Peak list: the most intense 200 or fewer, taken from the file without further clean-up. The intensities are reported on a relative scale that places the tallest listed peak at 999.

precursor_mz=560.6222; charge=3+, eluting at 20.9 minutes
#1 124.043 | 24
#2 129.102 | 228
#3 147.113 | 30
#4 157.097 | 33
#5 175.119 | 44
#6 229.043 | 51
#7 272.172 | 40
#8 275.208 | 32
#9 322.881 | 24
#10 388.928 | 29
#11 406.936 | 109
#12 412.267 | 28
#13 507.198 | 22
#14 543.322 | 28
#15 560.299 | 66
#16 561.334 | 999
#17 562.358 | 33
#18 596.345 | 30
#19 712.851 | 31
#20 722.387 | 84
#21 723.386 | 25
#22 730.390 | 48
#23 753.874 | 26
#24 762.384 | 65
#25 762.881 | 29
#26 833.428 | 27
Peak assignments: y1 at 147.113 | y2 at 275.208 | y5 at 562.358 | y6 at 722.387 | y12^2 at 712.851 | y13^2 at 762.384 | b2 at 157.097 | b4 at 412.267 | b6 at 596.345 | y7-NH3 at 833.428 | y13-CH4SO^2 at 730.390 | y13-NH3^2 at 753.874 | a2 at 129.102 | y6 M+1 at 723.386 | y13^2 M+1 at 762.881
Best match: GVVRPSM[Oxidation]SQC[Carbamidomethyl]SSLKK (confidence 99%)
Molecular formula: C68H122N22O23S2
Theoretical neutral mass: 1678.8495 Da
Share of listed intensity explained: 34%
Backbone bonds with an ion: 8 of 14
From protein: IQ motif and SEC7 domain-containing protein 1 (IQSEC1, Q6DN90)
Position in protein: 881-895
Organism: Homo sapiens
Neutral mass: 1678.845 Da
Residues the ladder does not order: G1-V2, P5-S6, M7-Q9, S11-L13

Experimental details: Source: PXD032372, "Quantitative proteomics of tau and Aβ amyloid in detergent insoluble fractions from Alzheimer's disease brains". In terms of species, the sample is from Homo sapiens. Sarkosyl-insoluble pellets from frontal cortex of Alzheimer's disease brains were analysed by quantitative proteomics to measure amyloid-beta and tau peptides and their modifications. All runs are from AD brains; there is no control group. The enzyme used for digestion was trypsin. Recorded with HCD fragmentation (instrument: Orbitrap Eclipse).